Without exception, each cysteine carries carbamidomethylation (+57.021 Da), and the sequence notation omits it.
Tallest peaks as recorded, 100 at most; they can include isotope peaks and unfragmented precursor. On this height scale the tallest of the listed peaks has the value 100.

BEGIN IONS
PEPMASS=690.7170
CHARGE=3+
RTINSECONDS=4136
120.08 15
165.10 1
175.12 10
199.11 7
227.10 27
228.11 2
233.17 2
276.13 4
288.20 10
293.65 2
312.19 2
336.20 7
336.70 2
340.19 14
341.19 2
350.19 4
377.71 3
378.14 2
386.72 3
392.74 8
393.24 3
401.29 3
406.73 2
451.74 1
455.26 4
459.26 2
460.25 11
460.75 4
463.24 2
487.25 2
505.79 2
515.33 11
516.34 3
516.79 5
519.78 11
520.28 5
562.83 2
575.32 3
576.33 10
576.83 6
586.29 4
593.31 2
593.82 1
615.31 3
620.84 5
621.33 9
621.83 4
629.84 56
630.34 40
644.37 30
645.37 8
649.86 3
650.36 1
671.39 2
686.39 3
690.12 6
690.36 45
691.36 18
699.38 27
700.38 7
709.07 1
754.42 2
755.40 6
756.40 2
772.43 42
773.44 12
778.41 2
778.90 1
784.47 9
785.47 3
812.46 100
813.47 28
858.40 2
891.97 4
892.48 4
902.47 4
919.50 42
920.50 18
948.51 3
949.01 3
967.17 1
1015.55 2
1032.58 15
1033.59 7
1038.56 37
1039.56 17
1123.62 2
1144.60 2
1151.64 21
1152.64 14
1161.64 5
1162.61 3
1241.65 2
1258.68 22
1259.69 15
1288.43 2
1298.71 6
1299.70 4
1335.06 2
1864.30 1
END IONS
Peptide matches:
1. SNIRDIIPELFQENIIR (prob. 99%)
Modifications: none
Chemical formula: C92H152N26O28
Theoretical neutral mass: 2069.1269 Da
Organism: Schizosaccharomyces pombe
Order not shown by the fragments: S1-D5
Ions assigned:
m/z 175.12: y1
m/z 288.20: y2
m/z 401.29: y3
m/z 515.33: y4
m/z 644.37: y5
m/z 772.43: y6
m/z 386.72: y6²⁺
m/z 919.50: y7
m/z 460.25: y7²⁺
m/z 1032.58: y8
m/z 516.79: y8²⁺
m/z 1161.64: y9
m/z 1258.68: y10
m/z 629.84: y10²⁺
m/z 686.39: y11²⁺
m/z 586.29: b5
m/z 293.65: b5²⁺
m/z 699.38: b6
m/z 350.19: b6²⁺
m/z 812.46: b7
m/z 406.73: b7²⁺
m/z 455.26: b8²⁺
m/z 1038.56: b9
m/z 519.78: b9²⁺
m/z 1151.64: b10
m/z 576.33: b10²⁺
m/z 1298.71: b11
m/z 649.86: b11²⁺
m/z 778.41: b13²⁺
m/z 891.97: b15²⁺
m/z 754.42: y6-H2O
m/z 755.40: y6-NH3
m/z 377.71: y6-H2O²⁺
m/z 902.47: y7-NH3
m/z 451.74: y7-NH3²⁺
m/z 1015.55: y8-NH3
m/z 1144.60: y9-NH3
m/z 1241.65: y10-NH3
m/z 620.84: y10-H2O²⁺
m/z 621.33: y10-NH3²⁺
m/z 671.39: a6
m/z 784.47: a7
m/z 199.11: internal PE-CO
m/z 227.10: internal PE
m/z 276.13: internal FQ
m/z 340.19: internal IPE
m/z 487.25: internal PELF
m/z 615.31: internal PELFQ
m/z 120.08: F immonium
m/z 228.11: internal PE+i
m/z 341.19: internal IPE+i
m/z 460.75: y7²⁺+i
m/z 516.34: y4+i
m/z 520.28: b9²⁺+i
m/z 576.83: b10²⁺+i
m/z 621.83: y10-NH3²⁺+i
m/z 630.34: y10²⁺+i
m/z 645.37: y5+i
m/z 650.36: b11²⁺+i
m/z 700.38: b6+i
m/z 756.40: y6-NH3+i
m/z 773.44: y6+i
m/z 785.47: a7+i
m/z 813.47: b7+i
m/z 892.48: b15²⁺+i
m/z 920.50: y7+i
m/z 1033.59: y8+i
m/z 1039.56: b9+i
m/z 1152.64: b10+i
m/z 1259.69: y10+i

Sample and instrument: Material from Schizosaccharomyces pombe was analysed. The study asks which proteins associate with the essential fission yeast G-patch protein Cwf28, to place it within the spliceosome. Native Cwf28-containing complexes were isolated by tandem affinity purification from a TAP-tagged strain and identified by LC-MS/MS. Two biological replicates were each measured in technical duplicate, with no control pulldown. Sample conditions: strain: h- cwf28-TAP::KanMX4; genotype: Cwf28 C-terminally TAP-tagged; material: tandem affinity purification eluate from cells; treatment: bait: Cwf28-TAP; medium: YE + 5S, 32 °C; extract: tandem affinity purification, tryptic digest. Digestion was done with trypsin. Spectra from LTQ Orbitrap Elite, fragmentation method HCD.